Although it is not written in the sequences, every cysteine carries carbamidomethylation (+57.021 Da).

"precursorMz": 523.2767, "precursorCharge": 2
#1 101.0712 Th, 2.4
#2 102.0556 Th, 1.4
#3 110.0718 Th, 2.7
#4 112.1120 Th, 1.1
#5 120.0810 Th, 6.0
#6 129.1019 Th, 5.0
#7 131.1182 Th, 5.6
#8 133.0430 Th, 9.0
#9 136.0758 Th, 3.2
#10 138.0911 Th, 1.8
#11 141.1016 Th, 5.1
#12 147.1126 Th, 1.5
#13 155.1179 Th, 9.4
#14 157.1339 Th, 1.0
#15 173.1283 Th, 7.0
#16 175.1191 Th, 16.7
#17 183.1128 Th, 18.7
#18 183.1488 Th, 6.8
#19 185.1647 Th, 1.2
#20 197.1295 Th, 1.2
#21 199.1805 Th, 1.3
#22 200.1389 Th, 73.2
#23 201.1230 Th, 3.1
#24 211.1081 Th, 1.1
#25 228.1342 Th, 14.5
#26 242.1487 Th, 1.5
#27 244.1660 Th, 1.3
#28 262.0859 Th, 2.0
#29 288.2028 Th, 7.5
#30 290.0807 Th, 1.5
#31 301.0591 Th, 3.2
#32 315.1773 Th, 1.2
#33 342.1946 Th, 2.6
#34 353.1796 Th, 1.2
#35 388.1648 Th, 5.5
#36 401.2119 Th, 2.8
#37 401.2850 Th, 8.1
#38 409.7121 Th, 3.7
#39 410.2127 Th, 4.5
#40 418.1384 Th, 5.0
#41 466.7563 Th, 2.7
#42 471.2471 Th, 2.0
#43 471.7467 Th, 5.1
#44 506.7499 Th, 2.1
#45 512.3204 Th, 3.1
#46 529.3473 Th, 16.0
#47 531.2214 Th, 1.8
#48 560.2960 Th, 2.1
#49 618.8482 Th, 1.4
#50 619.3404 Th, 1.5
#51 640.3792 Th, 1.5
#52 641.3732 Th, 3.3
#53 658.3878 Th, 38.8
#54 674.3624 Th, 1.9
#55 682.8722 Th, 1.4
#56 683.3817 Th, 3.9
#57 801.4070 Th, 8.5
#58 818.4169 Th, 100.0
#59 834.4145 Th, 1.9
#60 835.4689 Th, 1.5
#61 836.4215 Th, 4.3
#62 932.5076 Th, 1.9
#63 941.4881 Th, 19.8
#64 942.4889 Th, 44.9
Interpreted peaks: {"175.1191": "y1 +R", "288.2028": "y2 +L", "401.2850": "y3 +L", "529.3473": "y4 +Q", "658.3878": "y5 +E", "818.4169": "y6 +C", "409.7121": "y6^2+", "228.1342": "b2 +NL", "388.1648": "b3 +C", "512.3204": "y4-17", "640.3792": "y5-18", "211.1081": "b2-17", "200.1389": "a2", "242.1487": "QL internal", "262.0859": "CE-28 internal", "290.0807": "CE internal", "418.1384": "CEQ internal", "531.2214": "LCEQ internal", "101.0712": "imm Q", "102.0556": "imm E", "133.0430": "imm C(cam)"}
ID: NLCEQLLR (very high, 99%)
Modified residues: only the fixed ones
Chemical formula: C43H76N14O14S
Theoretical neutral mass: 1044.5386 Da
Precursor error: +0.2 ppm
Explained intensity: 60%
Species: Drosophila melanogaster
Observed mass: 1044.539 Da

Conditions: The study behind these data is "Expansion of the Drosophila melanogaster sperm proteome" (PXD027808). organism=Drosophila melanogaster. Conditions of this sample: strain: w1118; material: sperm from seminal vesicles; time: 7 days old; medium: cornmeal medium. The peptides result from digestion with trypsin. The data come from Q Exactive.